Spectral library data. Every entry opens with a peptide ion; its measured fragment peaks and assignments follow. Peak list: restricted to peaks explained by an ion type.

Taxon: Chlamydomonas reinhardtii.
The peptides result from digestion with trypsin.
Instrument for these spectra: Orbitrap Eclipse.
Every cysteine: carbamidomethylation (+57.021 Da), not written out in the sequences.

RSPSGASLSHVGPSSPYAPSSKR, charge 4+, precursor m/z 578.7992
175.12	6	y1
287.67	35	y5^2+
323.19	12	y6^2+
453.25	16	y8^2+
477.28	10	y4
481.74	4	b10-H2O^2+
490.75	18	b10^2+
540.28	11	b11^2+
568.79	17	b12^2+
574.29	4	precursor-H2O^4+
574.33	100	y5
574.55	5	precursor-NH3^4+
574.80	8	precursor-NH3^4+ isotope
617.31	12	b13^2+
645.37	28	y6
651.83	7	b14-H2O^2+
652.33	7	b14-H2O^2+ isotope
660.84	9	b14^2+
666.85	6	y13^2+
690.35	9	y21^3+
695.35	71	b15-H2O^2+
704.35	38	b15^2+
808.43	13	y7
834.41	26	b17^2+
843.43	9	b9
869.93	17	b18^2+
905.48	9	y8
980.49	4	b10
1079.56	5	b11
1136.58	5	b12
Confidence: 0.99

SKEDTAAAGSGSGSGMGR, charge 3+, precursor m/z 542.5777
216.13	23	b2
232.14	24	y2
345.65	22	y8-H2O^2+
352.17	19	b7^2+
417.68	19	y10-H2O^2+
420.20	64	y4
507.24	41	y5
564.26	100	y6
632.29	36	b6
651.29	48	y7
703.33	56	b7
708.31	68	y8
774.36	28	b8
795.34	18	y9
831.38	24	b9
852.36	29	y10
Confidence: 0.99

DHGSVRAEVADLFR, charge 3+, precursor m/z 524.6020
175.12	5	y1
225.10	9	a2
235.08	3	b2-H2O
253.09	32	b2
310.11	2	b3
426.70	2	b8^2+
435.27	12	y3
486.26	27	y13^3+
511.75	2	b10^2+
518.60	42	precursor-H2O^3+
550.30	2	y4
560.26	2	b11-H2O^2+
569.27	7	b11^2+
588.33	2	y10^2+
621.34	5	y5
631.85	10	y11^2+
651.85	2	y12-NH3^2+
660.36	100	y12^2+
720.40	4	y6
849.44	2	y7
920.48	3	y8
Confidence: 0.99